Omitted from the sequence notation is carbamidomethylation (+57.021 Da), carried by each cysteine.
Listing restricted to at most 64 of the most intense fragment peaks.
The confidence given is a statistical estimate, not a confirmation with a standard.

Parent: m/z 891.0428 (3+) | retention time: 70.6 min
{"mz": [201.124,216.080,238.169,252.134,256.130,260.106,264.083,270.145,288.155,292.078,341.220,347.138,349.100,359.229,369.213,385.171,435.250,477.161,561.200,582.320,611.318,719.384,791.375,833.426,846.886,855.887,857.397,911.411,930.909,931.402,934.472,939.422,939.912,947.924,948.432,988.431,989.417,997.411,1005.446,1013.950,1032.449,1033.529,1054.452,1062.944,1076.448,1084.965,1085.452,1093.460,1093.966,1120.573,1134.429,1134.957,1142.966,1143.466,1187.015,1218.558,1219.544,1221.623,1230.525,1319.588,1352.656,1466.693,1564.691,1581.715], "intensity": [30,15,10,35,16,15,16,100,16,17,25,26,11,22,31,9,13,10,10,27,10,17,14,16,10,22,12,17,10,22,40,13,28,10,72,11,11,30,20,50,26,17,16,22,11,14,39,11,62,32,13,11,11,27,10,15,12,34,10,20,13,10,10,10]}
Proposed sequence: LSSVCMGQEDNMTSVTNHFS[+79.9663]QSK[+4.0251] - 0.80 / LSSVCMGQEDNMTSVTNHFSQS[+79.9663]K[+4.0251] - 0.15
These differ only in where the modification sits.
Neutral mass: 2670.107 Da
What each peak is for the leading candidate: 201.124 b2, 238.169 y2, 260.106 int(VC), 264.083 int(CM-CO), 270.145 b3-H2O, 288.155 b3, 292.078 int(CM), 347.138 int(SVC), 349.100 int(CMG), 369.213 b4-H2O, 435.250 y4-H3PO4, 477.161 int(CMGQ), 582.320 y5-H3PO4, 611.318 y11-H3PO4(2+), 719.384 y6-H3PO4, 791.375 y14-H3PO4(2+), 833.426 y7-H3PO4, 855.887 y15-H3PO4(2+), 931.402 y7, 934.472 y8-H3PO4, 948.432 y17-H3PO4(2+), 988.431 y17-H2O(2+), 997.411 y17(2+), 1013.950 y18-H3PO4(2+), 1032.449 y8, 1033.529 y9-H3PO4, 1062.944 y18(2+), 1093.966 y19-H3PO4(2+), 1120.573 y10-H3PO4, 1134.429 y19-NH3(2+), 1142.966 y19(2+), 1143.466 y19(2+) 13C, 1187.015 y21-H3PO4(2+), 1218.558 y10, 1221.623 y11-H3PO4, 1230.525 y22-H3PO4(2+), 1319.588 y11, 1352.656 y12-H3PO4, 1466.693 y13-H3PO4, 1564.691 y13, 1581.715 y14-H3PO4

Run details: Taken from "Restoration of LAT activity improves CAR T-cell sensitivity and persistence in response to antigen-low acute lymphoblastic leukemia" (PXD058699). Source species: Homo sapiens. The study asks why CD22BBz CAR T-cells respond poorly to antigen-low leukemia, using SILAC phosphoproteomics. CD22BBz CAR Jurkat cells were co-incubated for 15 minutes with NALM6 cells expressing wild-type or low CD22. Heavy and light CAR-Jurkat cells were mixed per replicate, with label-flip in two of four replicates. Recorded for this sample: strain: Jurkat (CD22BBz CAR clone) co-incubated with NALM6; material: cells; time: 15 min co-incubation; extract: phosphopeptides (TiO2 and Fe-NTA enrichment); fraction: high pH fraction 5. Digestion enzyme: trypsin. MS2 spectra: HCD, acquired on Q Exactive HF-X.